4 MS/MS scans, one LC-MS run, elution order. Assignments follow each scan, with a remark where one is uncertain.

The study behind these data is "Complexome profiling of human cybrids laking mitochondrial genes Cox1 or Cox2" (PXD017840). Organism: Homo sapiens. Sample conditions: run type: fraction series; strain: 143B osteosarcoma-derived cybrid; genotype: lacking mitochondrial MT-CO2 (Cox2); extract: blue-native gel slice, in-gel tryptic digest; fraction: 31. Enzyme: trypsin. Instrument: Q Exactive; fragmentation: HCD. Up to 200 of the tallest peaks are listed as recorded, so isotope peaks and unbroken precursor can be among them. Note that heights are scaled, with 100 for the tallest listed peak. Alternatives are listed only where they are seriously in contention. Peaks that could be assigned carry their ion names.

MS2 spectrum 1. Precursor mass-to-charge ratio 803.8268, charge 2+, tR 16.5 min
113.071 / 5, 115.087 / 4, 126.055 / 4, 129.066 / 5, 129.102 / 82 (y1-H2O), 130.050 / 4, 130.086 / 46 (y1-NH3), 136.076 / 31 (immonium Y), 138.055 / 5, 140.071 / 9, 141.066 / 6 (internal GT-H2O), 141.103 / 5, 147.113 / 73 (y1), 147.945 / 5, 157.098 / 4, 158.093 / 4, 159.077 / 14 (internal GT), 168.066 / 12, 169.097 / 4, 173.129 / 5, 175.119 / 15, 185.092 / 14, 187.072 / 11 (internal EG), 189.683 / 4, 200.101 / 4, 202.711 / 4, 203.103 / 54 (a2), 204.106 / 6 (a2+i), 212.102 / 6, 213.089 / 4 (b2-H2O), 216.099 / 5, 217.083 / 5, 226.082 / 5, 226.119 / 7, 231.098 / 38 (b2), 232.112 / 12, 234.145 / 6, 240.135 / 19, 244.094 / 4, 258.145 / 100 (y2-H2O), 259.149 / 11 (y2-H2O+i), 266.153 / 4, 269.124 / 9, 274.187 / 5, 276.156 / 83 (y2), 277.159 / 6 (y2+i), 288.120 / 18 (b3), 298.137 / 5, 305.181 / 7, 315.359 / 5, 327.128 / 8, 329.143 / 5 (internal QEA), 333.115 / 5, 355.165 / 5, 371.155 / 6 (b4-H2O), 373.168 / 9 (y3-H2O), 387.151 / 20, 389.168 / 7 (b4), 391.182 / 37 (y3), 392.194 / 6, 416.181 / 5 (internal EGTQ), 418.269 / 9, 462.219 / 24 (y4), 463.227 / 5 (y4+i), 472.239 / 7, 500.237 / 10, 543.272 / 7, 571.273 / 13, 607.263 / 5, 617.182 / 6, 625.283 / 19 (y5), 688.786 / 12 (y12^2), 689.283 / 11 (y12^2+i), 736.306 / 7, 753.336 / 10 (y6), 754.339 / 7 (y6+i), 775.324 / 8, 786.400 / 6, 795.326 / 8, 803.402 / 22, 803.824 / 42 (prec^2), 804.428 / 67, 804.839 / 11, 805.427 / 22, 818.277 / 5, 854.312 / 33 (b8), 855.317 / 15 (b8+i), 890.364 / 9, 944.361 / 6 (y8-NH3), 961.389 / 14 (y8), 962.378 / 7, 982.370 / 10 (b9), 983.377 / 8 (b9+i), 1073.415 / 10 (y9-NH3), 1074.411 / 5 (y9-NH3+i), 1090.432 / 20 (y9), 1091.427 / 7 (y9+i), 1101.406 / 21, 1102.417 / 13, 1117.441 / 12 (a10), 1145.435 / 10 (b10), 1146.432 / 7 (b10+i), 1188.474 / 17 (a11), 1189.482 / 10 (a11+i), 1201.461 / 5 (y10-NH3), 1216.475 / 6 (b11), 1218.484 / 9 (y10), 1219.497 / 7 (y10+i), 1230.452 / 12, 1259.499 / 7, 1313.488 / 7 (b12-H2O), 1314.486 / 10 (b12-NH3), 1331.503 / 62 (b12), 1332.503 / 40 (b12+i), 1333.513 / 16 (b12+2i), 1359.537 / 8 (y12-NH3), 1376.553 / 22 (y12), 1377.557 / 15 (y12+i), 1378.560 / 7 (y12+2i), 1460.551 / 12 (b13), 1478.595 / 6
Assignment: TEGTQEADQYADEK plus a sodium ion in place of a proton (+21.982 Da), site not determined
Match confidence: 90%

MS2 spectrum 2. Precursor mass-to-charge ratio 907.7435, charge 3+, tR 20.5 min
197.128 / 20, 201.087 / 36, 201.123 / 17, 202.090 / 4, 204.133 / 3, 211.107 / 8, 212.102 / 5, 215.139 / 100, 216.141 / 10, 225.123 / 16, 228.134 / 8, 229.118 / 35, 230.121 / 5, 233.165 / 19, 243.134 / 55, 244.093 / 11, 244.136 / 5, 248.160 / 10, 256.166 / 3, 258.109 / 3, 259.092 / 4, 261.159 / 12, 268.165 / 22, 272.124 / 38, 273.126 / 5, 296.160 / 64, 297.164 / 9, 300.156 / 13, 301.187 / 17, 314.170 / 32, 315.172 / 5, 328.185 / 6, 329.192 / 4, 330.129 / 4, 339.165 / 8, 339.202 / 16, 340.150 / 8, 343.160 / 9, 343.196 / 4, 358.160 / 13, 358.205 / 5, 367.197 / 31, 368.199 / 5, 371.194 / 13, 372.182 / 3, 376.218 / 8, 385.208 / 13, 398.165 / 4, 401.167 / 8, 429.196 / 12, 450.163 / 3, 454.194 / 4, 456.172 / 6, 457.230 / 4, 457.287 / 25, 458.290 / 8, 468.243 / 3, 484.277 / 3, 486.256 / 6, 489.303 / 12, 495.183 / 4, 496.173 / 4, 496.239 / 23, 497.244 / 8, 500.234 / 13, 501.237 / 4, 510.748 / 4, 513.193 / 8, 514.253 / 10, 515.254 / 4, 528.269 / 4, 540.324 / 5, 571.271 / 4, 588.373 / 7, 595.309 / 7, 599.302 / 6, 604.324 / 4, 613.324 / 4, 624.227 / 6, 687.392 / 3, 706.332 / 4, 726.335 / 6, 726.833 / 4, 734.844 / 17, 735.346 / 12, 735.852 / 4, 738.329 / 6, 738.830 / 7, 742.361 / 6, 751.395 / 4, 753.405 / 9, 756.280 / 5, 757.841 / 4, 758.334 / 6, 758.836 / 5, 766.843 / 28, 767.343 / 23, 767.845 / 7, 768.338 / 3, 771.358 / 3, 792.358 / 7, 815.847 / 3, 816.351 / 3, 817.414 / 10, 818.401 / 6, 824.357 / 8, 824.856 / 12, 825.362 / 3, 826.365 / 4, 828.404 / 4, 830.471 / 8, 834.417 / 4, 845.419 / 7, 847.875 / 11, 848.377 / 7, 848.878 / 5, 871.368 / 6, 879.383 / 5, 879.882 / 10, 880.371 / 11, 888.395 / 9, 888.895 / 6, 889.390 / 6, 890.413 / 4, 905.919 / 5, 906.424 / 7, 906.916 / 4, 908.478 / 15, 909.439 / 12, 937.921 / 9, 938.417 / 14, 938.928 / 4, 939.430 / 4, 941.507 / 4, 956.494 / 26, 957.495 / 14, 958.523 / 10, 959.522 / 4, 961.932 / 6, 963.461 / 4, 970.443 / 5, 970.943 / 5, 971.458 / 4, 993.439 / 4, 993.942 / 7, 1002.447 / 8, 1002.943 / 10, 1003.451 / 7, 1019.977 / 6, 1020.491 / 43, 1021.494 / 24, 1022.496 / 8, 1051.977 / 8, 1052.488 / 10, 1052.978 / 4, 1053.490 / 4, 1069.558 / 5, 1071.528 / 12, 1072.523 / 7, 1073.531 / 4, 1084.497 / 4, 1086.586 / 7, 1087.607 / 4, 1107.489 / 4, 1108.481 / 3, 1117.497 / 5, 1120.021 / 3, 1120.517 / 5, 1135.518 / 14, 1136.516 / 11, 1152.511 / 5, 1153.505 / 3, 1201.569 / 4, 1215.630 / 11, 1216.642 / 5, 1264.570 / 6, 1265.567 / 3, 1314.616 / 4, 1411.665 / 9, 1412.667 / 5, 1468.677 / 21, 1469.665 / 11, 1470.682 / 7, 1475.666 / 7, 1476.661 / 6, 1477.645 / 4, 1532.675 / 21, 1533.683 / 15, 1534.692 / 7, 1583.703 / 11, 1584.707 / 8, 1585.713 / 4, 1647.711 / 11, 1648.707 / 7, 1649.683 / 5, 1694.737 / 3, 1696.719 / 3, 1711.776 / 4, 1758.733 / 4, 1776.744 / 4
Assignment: no confident match

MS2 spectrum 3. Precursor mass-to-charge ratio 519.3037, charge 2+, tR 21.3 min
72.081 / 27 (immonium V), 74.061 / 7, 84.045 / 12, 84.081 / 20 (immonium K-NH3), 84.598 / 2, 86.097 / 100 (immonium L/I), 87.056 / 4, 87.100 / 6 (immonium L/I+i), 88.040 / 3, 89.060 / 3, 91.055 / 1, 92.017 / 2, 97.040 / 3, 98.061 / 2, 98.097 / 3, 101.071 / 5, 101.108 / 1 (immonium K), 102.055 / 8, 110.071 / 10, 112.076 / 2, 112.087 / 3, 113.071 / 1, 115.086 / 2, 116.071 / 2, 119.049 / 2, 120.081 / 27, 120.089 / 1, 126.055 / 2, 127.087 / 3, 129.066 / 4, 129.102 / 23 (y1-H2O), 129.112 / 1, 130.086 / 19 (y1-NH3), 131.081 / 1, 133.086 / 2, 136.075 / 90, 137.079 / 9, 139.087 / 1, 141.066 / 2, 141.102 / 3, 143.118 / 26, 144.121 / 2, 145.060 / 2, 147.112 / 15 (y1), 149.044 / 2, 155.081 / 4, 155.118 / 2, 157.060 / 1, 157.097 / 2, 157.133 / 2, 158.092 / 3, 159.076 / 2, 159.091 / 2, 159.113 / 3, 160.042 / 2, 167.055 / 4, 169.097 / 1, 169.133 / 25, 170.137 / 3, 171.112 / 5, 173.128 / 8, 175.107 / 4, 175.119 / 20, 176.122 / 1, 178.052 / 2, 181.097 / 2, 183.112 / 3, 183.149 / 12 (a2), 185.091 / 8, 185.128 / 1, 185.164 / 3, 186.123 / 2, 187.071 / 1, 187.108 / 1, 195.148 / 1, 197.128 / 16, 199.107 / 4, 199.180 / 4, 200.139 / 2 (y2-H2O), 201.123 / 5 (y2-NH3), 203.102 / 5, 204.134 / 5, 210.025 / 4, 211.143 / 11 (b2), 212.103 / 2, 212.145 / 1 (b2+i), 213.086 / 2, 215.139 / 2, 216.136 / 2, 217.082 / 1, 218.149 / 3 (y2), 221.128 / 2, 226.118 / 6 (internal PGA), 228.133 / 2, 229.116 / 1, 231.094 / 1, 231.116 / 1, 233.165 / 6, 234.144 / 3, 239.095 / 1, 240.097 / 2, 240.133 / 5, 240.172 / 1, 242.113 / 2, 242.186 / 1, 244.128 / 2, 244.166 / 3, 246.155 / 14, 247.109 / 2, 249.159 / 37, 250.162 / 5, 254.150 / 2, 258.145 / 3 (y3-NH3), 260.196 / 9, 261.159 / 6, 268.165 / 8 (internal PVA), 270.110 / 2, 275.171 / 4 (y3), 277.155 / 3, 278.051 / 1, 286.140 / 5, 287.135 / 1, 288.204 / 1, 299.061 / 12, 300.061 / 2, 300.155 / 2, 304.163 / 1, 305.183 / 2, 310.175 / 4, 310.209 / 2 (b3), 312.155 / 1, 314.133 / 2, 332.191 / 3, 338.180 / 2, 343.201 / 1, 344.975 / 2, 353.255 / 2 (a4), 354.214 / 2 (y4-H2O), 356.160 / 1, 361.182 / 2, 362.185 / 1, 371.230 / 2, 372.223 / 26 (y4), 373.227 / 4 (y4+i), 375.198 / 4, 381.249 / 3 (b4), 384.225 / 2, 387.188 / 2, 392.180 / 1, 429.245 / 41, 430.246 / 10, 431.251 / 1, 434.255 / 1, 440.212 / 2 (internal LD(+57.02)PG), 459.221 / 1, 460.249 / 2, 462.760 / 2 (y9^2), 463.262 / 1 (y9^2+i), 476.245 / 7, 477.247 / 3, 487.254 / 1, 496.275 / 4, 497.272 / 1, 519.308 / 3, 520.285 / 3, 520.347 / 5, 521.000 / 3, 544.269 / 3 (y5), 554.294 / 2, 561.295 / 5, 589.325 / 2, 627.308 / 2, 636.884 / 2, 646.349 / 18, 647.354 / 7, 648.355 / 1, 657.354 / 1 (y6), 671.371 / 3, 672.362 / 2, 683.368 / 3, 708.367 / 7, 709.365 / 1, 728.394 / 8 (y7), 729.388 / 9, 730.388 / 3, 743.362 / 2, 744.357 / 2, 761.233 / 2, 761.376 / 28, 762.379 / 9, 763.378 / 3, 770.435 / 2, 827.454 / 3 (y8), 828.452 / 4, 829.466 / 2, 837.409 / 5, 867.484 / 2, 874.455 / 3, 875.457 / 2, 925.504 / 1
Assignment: LPVALD(+57.02)PGAK
Match confidence: 65%
Other possibilities: something else - 35%

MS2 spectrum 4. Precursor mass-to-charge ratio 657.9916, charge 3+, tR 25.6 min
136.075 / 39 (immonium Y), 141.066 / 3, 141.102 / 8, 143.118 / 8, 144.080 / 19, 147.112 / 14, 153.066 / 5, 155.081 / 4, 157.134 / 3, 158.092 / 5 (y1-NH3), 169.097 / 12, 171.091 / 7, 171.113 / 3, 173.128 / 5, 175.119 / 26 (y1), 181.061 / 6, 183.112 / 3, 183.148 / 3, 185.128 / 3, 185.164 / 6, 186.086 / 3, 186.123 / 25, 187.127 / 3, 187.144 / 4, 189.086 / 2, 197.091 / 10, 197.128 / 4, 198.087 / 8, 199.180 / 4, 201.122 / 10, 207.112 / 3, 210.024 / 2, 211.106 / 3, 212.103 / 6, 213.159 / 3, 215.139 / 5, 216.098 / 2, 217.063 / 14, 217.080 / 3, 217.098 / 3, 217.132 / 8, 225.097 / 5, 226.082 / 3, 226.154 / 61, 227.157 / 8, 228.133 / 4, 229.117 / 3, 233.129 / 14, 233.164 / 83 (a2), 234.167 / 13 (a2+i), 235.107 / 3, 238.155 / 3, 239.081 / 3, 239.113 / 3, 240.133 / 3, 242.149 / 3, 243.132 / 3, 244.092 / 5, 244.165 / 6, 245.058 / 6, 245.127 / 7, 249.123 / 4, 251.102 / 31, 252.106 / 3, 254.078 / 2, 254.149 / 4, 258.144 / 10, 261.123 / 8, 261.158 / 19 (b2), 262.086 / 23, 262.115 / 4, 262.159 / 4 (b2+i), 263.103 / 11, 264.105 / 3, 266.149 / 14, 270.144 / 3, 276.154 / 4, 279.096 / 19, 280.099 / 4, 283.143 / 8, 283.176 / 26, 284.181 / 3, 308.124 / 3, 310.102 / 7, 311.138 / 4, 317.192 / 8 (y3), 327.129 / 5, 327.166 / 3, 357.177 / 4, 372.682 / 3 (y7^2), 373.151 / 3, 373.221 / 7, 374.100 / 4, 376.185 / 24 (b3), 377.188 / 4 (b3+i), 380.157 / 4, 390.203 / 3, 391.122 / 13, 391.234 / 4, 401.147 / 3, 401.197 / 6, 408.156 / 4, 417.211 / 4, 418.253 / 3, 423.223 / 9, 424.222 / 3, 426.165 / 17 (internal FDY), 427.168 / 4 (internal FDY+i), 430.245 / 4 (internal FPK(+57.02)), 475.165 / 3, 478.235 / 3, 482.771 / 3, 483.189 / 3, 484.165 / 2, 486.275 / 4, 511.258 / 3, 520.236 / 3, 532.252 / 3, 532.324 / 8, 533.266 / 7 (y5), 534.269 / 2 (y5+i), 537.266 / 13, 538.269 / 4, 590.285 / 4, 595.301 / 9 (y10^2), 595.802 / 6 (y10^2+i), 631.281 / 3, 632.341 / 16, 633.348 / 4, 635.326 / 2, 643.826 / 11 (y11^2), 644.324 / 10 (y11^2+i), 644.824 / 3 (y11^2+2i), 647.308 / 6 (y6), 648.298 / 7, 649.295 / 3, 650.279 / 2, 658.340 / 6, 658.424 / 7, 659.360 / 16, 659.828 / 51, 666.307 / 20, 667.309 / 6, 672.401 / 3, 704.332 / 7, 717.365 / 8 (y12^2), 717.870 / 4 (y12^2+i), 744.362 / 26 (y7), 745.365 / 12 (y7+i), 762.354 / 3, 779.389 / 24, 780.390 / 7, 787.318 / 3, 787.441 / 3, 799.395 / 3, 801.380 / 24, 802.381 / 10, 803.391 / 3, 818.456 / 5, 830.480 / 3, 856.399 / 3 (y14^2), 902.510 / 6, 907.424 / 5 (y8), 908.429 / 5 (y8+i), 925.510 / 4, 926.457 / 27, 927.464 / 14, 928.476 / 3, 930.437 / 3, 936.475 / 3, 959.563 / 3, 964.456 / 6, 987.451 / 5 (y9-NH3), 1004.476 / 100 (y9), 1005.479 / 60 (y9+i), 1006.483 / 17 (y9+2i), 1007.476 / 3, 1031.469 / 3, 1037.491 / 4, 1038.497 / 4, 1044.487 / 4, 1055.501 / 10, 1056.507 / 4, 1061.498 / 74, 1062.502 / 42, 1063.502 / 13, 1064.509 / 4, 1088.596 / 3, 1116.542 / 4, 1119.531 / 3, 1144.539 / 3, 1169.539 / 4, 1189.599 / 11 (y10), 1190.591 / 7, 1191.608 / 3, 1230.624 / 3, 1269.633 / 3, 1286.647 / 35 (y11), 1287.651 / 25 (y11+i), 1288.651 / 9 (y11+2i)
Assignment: LFDYFPK(+57.02)PYPNSEAAR
Match confidence: 60%
Other possibilities: LFDYFPKPYPNSE(+57.02)AAR - 15%; something else - 25%
Localization is not certain.